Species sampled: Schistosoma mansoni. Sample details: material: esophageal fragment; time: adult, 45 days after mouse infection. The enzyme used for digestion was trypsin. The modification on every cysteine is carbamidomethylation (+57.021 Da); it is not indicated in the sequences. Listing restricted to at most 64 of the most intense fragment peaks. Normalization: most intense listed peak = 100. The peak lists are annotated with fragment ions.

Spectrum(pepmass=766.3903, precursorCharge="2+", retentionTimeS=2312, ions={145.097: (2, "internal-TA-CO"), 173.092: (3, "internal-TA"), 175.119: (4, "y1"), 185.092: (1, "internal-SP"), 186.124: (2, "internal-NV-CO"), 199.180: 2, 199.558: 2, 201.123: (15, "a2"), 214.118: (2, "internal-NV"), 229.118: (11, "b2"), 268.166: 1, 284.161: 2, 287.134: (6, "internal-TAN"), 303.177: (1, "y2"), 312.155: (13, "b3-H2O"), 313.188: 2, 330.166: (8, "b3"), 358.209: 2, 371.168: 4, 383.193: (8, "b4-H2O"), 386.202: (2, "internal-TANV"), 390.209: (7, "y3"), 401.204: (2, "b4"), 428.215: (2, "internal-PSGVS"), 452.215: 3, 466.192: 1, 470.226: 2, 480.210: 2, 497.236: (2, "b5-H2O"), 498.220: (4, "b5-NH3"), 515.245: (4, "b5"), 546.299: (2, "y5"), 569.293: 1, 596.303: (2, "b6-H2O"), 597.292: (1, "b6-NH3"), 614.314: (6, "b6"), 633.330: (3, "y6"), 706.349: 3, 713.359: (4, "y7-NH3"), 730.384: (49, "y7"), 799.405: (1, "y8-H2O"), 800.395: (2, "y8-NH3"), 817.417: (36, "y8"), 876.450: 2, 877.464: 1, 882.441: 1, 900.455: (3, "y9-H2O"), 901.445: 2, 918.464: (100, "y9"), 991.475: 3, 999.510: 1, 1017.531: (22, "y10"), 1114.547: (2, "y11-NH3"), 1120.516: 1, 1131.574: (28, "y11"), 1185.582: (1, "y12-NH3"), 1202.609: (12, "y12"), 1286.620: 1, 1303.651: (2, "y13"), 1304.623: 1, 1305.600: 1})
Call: DLTANVTSPSGVSQR [0.99]
Elemental formula: C62H106N20O25
Theoretical neutral mass: 1530.7638 Da
Intensity explained: 90%
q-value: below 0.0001
Measured neutral mass: 1530.766 Da